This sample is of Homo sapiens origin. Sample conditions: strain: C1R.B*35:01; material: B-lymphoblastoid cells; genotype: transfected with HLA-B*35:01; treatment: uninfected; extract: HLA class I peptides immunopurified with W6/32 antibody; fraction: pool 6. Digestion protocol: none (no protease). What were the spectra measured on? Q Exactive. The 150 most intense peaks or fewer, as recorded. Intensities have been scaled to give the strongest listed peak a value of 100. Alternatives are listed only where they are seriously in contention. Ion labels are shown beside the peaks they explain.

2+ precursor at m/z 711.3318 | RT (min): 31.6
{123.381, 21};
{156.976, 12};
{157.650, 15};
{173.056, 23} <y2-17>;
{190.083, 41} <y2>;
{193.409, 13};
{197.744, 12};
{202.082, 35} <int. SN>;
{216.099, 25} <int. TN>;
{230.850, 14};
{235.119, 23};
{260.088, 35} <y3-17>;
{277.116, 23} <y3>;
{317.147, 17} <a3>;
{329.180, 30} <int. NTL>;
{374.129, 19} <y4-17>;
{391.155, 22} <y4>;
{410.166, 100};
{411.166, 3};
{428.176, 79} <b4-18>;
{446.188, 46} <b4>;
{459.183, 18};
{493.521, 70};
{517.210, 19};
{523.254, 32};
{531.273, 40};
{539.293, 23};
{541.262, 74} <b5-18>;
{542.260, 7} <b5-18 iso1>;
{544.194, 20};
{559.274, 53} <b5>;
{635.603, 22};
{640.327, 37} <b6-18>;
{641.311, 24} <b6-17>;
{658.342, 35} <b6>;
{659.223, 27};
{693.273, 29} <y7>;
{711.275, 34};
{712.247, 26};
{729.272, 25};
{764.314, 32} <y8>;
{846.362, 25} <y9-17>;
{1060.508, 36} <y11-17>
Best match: ETNTLVANTSNSNG, 99%
Calculated monoisotopic mass: 1420.6430 Da; Explained intensity: 57%; Bonds covered: 7 of 13; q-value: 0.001; Protein match: Proton-coupled zinc antiporter SLC30A1 (SLC30A1, Q9Y6M5); Species: Homo sapiens